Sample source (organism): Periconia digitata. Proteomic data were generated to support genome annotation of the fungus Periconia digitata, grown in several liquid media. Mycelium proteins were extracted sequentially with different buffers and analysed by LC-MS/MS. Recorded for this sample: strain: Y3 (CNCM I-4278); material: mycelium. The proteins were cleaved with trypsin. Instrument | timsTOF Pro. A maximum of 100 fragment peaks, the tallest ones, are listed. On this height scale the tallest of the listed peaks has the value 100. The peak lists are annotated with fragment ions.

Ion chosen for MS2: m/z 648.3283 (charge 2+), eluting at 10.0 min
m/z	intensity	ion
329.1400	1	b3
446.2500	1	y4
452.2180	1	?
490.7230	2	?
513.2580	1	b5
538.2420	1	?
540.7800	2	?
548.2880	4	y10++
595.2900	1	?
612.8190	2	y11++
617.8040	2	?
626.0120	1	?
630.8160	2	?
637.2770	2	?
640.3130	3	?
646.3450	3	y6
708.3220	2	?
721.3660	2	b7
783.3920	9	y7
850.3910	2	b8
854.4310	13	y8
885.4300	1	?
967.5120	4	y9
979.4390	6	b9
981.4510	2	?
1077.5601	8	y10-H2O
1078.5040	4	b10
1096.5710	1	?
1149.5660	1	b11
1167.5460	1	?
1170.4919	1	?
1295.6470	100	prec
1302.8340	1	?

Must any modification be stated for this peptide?
No, none to report.

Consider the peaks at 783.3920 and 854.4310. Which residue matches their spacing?
Here the gap is 71.0390, a match for alanine (A) with its residue mass of 71.0371.

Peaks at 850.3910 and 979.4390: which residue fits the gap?
The residue mass of glutamate (E) is 129.0426, which matches the gap of 129.0480.

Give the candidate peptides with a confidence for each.
AEQIAHAEEVAK
Match confidence: 0.99
Alternatives: none close